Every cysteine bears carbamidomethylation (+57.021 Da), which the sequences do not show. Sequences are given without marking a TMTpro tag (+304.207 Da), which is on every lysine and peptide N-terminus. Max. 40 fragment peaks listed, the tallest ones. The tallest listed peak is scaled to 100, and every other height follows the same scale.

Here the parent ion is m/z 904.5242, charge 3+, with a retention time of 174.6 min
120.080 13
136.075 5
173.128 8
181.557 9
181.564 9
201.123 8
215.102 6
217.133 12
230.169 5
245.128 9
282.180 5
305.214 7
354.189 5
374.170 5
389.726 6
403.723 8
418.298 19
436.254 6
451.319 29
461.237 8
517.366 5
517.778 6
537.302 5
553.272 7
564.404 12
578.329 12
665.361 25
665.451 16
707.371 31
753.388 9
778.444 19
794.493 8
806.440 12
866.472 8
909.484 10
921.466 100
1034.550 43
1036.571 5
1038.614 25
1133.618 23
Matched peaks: {"y1": 451.319, "y2": 564.404, "y3": 665.451, "y4": 794.493, "y6": 1038.614, "b1": 418.298, "b2": 578.329, "b3": 707.371, "b4": 806.440, "b5": 921.466, "b6": 1034.550, "b7": 1133.618, "a4": 778.444, "IS-CO internal": 173.128, "IS internal": 201.123, "VD internal": 215.102, "PF-CO internal": 217.133, "PF internal": 245.128, "PFE internal": 374.170, "Imm-F": 120.080, "intact tag": 305.214}
Top candidate: ICEVDLVISLNIPFETLK (0.99)
Intensity explained: 74%
Cleavages seen: 12 of 17
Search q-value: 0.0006
Source protein: Adenylate kinase 4, mitochondrial (AK4, P27144)
Location: 103-120
Taxon: Homo sapiens
Measured neutral mass: 2710.551 Da
Order not shown by the fragments: I8-I12, P13-F14

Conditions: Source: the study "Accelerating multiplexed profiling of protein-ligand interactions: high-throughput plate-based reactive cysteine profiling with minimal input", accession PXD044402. Organism: Homo sapiens. Recorded for this sample: strain: HEK293T; material: cell lysate; extract: DBIA-labelled cysteine peptides, streptavidin enrichment. The enzyme used for digestion was trypsin. MS instrument: Orbitrap Eclipse | fragmentation: HCD.